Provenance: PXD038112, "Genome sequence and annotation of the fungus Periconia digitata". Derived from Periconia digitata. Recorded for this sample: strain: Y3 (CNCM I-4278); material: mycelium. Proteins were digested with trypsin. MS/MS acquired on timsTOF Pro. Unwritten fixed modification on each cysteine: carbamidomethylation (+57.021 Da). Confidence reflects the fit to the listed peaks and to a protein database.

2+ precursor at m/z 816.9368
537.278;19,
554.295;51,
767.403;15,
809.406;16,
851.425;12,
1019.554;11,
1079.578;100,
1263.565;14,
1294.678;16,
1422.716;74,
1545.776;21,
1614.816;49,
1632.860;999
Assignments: y6-NH3 (537.278); b5 (554.295); b10 (1079.578); y13 (1294.678); y14 (1422.716); precursor (1632.860)
Ranked matches: {"PIQNTPVTLDGPGPAR": 0.90}
Modifications: none
Monoisotopic mass: 1631.8631 Da
Mass error: -2.5 ppm
Intensity explained: 90%
Cleavages seen: 4 of 15
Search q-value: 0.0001
Protein: Nuclear envelope protein (PDIGIT_LOCUS11337, A0A9W4XRQ0)
Protein positions: 406-421
Observed mass: 1631.859 Da
Residues the ladder does not order: P1-I2, N4-T5, P6-D10, G11-R16